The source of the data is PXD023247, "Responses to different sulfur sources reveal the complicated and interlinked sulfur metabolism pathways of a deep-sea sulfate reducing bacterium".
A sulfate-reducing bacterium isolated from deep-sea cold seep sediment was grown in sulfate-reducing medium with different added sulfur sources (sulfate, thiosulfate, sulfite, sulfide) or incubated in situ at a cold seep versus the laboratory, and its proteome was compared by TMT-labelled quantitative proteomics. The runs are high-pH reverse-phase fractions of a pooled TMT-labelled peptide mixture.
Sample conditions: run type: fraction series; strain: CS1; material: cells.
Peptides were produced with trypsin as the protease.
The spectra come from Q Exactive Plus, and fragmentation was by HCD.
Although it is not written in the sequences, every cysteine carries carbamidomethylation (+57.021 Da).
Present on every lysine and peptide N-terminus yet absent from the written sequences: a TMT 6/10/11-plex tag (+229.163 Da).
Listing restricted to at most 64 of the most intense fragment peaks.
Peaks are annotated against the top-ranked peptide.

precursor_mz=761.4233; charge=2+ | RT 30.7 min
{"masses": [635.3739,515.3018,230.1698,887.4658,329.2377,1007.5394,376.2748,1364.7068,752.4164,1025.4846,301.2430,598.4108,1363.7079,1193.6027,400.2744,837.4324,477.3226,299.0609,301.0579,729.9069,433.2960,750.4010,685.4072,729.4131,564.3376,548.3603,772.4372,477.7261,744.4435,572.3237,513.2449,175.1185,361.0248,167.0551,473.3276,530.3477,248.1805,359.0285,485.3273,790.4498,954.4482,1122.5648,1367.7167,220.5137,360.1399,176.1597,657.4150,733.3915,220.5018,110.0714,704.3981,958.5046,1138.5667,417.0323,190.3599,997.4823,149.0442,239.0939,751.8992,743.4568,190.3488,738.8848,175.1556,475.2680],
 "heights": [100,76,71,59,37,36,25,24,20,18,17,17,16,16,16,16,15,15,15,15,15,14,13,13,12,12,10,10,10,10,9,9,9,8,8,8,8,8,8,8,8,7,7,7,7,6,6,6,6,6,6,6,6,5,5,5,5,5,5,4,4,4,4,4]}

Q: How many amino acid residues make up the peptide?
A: It contains 11 residues.

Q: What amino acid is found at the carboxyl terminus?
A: K = lysine.

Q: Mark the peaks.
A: 376.27 (y1 +K) | 433.30 (y2 +G) | 564.34 (y3 +M) | 635.37 (y4 +A) | 750.40 (y5 +N(+0.98)) | 837.43 (y6 +S) | 1007.54 (y8 +GL) | 1122.56 (y9 +D) | 1193.60 (y10 +A) | 329.24 (b1 +V) | 400.27 (b2 +A) | 515.30 (b3 +D) | 572.32 (b4 +G) | 685.41 (b5 +L) | 772.44 (b6 +S) | 887.47 (b7 +N(+0.98)) | 958.50 (b8 +A) | 301.24 (a1) | 657.42 (a5) | 744.44 (a6) | 752.42 (precursor-H2O^2+) | 230.17 (cleaved tag)

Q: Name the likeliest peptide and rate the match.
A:
- VADGLSN(+0.98)AMGK 0.99